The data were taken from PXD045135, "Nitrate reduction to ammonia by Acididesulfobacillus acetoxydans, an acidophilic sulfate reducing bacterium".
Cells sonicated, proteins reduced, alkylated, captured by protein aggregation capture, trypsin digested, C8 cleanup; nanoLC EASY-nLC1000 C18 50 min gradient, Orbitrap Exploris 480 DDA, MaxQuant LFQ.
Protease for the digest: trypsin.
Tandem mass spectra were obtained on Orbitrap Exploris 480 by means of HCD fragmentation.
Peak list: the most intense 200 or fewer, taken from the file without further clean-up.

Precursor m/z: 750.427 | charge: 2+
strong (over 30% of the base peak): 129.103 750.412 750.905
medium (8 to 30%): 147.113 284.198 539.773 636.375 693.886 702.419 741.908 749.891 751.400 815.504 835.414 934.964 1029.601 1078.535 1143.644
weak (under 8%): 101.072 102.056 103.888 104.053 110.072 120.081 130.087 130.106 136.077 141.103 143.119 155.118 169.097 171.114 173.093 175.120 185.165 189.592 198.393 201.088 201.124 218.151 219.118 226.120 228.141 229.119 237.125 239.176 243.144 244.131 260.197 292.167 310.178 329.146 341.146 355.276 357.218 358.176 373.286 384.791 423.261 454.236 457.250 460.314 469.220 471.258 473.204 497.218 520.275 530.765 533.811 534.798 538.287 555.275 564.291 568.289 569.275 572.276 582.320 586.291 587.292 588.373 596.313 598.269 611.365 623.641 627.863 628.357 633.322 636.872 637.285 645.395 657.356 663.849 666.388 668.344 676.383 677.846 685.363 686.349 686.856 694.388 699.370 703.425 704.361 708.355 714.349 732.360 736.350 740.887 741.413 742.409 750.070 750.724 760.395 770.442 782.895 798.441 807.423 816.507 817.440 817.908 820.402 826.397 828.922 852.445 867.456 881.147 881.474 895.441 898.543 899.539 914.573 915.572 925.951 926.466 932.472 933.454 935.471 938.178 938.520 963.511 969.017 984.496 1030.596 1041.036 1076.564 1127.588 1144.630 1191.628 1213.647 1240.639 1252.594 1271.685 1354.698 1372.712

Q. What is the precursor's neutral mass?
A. Using (m/z − 1.00728) × 2, the mass is 1498.839 Da.

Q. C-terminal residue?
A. Lysine, i.e. K.

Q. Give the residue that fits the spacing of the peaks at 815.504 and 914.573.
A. The spacing comes out at 99.069. That corresponds to valine (V), residue mass 99.068.

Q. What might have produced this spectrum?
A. IDKNDVLGGQSILK (99%)

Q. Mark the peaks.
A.
* 147.113 = y1
* 260.197 = y2
* 373.286 = y3
* 460.314 = y4
* 588.373 = y5
* 645.395 = y6
* 702.419 = y7
* 815.504 = y8
* 914.573 = y9
* 1029.601 = y10
* 1143.644 = y11
* 636.375 = y12++
* 693.886 = y13++
* 229.119 = b2
* 357.218 = b3
* 471.258 = b4
* 586.291 = b5
* 685.363 = b6
* 798.441 = b7
* 1127.588 = b11
* 564.291 = b11++
* 129.103 = y1-H2O
* 130.087 = y1-NH3
* 627.863 = y12-NH3++
* 454.236 = b4-NH3
* 201.124 = a2
* 657.356 = a6
* 770.442 = a7
* 741.413 = p-H2O++
* 741.908 = p-NH3++
* 329.146 = internal-NDV
* 358.176 = internal-DKN
* 473.204 = internal-DKND
* 101.072 = immonium Q
* 130.106 = y1-H2O M+1
* 587.292 = b5 M+1
* 636.872 = y12++ M+1
* 694.388 = y13++ M+1
* 703.425 = y7 M+1
* 742.409 = p-NH3++ M+1
* 816.507 = y8 M+1
* 915.572 = y9 M+1
* 1030.596 = y10 M+1
Further peaks fit a co-eluting peptide: MRDSFVVKDLYK (2+), giving y2 310.178, y3 423.261, y4 538.287, b5 637.285, y5 666.388, b6 736.350, b7 835.414, b8 963.511, b9 1078.535, b10 1191.628, y10 1213.647, b11 1354.698